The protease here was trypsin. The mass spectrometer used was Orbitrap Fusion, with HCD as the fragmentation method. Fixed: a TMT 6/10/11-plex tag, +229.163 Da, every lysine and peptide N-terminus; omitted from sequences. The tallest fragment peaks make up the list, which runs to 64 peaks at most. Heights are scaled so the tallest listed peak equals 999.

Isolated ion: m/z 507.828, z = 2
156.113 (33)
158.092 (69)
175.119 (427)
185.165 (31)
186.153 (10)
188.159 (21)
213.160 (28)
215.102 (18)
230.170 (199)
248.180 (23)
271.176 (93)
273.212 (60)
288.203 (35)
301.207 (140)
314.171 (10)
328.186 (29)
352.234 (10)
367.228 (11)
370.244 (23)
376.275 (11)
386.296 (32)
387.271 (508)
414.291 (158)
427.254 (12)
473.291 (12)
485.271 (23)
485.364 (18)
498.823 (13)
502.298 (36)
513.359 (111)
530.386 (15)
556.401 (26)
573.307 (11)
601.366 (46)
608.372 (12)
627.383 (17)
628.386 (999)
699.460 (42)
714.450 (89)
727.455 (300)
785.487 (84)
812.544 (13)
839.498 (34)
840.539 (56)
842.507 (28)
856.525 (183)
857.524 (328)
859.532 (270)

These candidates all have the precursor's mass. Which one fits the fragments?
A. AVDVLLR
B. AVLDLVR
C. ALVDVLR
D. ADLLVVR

C; ALVDVLR.

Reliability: high
Peaks accounted for: 158.092 y1-NH3, 175.119 y1, 185.165 internal LV-CO, 213.160 internal LV, 215.102 internal VD, 230.170 cleaved tag, 271.176 y2-NH3, 273.212 a1, 288.203 y2, 301.207 b1, 314.171 internal VDV, 328.186 internal LVD, 370.244 y3-NH3, 386.296 a2, 387.271 y3, 414.291 b2, 427.254 internal LVDV, 485.271 y4-NH3, 485.364 a3, 498.823 parent-H2O++, 502.298 y4, 513.359 b3, 601.366 y5, 628.386 b4, 699.460 a5, 714.450 y6, 727.455 b5, 812.544 a6, 840.539 b6